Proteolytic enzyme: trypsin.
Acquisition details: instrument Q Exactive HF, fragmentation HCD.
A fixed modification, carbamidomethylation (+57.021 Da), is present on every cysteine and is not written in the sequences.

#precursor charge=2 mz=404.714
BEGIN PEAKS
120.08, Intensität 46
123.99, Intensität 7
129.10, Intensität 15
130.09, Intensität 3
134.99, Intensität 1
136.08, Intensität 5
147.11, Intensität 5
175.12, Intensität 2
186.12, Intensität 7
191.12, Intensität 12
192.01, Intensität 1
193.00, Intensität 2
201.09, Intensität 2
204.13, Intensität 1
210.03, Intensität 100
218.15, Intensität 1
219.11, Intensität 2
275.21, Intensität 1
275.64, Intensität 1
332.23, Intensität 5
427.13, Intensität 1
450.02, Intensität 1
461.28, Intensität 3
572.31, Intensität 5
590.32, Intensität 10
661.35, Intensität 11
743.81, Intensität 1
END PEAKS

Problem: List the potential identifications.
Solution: FAEEGKK
ID confidence: high, 99%
Close rivals: none

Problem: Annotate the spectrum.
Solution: imm(F) at 120.08, y(1)-H2O at 129.10, y(1)-NH3 at 130.09, y(1) at 147.11, int GK at 186.12, a(2) at 191.12, int AE at 201.09, b(2) at 219.11, y(2) at 275.21, y(3) at 332.23, y(4) at 461.28, y(5)-H2O at 572.31, y(5) at 590.32, y(6) at 661.35

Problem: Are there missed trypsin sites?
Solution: 1 missed, following K6.

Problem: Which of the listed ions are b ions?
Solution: b2.

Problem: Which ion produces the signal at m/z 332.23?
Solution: m/z 332.23, ion y(3), the last 3 residues (GKK), charge 1+.

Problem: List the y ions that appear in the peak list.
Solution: y1, y2, y3, y4, y5 and y6.